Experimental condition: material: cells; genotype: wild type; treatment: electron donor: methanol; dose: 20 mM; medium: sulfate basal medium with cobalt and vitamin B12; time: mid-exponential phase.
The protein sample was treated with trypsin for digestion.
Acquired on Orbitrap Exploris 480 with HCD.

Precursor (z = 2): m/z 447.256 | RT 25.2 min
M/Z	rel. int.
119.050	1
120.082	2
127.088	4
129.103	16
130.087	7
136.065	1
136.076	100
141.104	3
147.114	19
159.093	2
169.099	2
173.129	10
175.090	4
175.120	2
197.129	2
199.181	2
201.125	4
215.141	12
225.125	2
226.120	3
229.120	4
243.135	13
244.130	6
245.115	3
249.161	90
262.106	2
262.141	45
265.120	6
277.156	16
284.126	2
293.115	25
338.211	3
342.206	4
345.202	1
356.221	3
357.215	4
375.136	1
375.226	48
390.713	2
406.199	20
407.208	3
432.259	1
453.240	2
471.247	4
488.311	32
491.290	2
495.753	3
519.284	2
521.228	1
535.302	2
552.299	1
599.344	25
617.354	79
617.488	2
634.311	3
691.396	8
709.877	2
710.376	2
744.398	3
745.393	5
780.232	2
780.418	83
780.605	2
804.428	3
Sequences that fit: {"LYEILDK": "secure"}
Modified residues: none
Elemental formula: C42H68N8O13
Calculated mass: 892.4906 Da
Matched intensity: 88%
Cleavages seen: 6 of 6
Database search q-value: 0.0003
Neutral mass: 892.497 Da
Order not fixed by the main ion series: none
Peak labels: 147.11 is y_1 | 262.14 is y_2 | 375.23 is y_3 | 488.31 is y_4 | 617.35 is y_5 | 780.42 is y_6 | 390.71 is y_6²⁺ | 277.16 is b_2 | 406.20 is b_3 | 519.28 is b_4 | 129.10 is y_1-H2O | 130.09 is y_1-NH3 | 244.13 is y_2-H2O | 245.12 is y_2-NH3 | 357.22 is y_3-H2O | 599.34 is y_5-H2O | 249.16 is a_2 | 491.29 is a_4 | 201.13 is internal LD-CO | 215.14 is internal EI-CO | 225.13 is internal EI-H2O | 229.12 is internal LD | 243.14 is internal EI | 265.12 is internal YE-CO | 293.12 is internal YE | 338.21 is internal EIL-H2O | 342.21 is internal ILD | 356.22 is internal EIL | 471.25 is internal EILD | 136.08 is imm. Y